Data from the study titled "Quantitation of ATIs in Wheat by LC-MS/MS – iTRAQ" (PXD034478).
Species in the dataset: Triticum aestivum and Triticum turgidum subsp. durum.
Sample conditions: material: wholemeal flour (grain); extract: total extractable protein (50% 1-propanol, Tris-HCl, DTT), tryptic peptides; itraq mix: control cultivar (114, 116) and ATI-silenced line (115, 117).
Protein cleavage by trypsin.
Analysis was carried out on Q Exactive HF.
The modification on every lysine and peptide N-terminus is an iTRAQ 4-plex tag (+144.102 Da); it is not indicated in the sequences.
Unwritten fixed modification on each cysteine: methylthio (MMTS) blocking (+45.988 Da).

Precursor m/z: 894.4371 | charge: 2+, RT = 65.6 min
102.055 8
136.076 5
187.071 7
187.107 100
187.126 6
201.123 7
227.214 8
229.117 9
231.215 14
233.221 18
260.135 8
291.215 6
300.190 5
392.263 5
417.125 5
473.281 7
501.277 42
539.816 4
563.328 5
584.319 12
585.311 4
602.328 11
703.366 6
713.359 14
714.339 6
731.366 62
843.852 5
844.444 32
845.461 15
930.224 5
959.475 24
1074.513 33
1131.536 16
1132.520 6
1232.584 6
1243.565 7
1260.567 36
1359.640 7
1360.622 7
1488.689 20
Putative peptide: DLQTEIDDGEVEIPA
Estimated probability: 0.99
Competing matches: none close
PTMs: only the fixed ones; Molecular formula: C73[13C]3H122N17[15N]O31; Theoretical neutral mass: 1786.8594 Da; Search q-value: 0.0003; Stretches of unproven order: L2-Q3, P14-A15
Peak annotations: immonium E 102.055, int GE 187.071, y2 187.107, int ID-CO 201.123, int ID 229.117, b1 260.135, y3 300.190, int DDGE 417.125, a3 473.281, b3 501.277, b4-H2O 584.319, b4 602.328, b5-H2O 713.359, b5-NH3 714.339, b5 731.366, b6 844.444, b7 959.475, b8 1074.513, b9 1131.536, b10 1260.567, b11 1359.640, b12 1488.689